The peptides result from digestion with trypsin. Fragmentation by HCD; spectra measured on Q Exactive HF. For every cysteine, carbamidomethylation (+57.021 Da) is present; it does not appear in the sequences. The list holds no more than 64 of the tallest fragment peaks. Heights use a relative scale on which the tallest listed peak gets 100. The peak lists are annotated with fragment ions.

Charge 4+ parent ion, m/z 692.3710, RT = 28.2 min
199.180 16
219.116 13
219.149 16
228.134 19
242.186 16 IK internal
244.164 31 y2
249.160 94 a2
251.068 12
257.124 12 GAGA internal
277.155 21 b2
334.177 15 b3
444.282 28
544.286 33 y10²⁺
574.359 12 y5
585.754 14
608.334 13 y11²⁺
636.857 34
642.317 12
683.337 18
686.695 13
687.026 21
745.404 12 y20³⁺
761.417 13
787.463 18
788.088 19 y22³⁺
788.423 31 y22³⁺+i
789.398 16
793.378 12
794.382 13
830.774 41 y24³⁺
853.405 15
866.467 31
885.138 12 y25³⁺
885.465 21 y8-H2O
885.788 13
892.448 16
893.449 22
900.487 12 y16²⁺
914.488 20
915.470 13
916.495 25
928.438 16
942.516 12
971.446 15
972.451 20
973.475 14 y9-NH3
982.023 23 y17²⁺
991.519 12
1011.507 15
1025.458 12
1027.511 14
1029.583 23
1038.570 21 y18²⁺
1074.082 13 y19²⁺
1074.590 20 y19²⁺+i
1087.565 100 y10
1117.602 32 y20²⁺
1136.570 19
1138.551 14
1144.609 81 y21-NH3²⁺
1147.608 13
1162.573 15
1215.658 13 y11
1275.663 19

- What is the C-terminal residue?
  K, that is, lysine.

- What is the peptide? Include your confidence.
  1. IYGAGASALYDKVEIKPSDVDKTTPK (confident, 99%)

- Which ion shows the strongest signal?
  The peak at m/z 1087.565 is y10: the last 10 residues (PSDVDKTTPK), charge 1+.

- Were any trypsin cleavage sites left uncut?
  2, located after K12 and K22.

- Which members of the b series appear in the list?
  b2 and b3.

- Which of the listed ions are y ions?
  y2, y5, y10, y11, y16, y17, y18, y19, y20, y22, y24 and y25.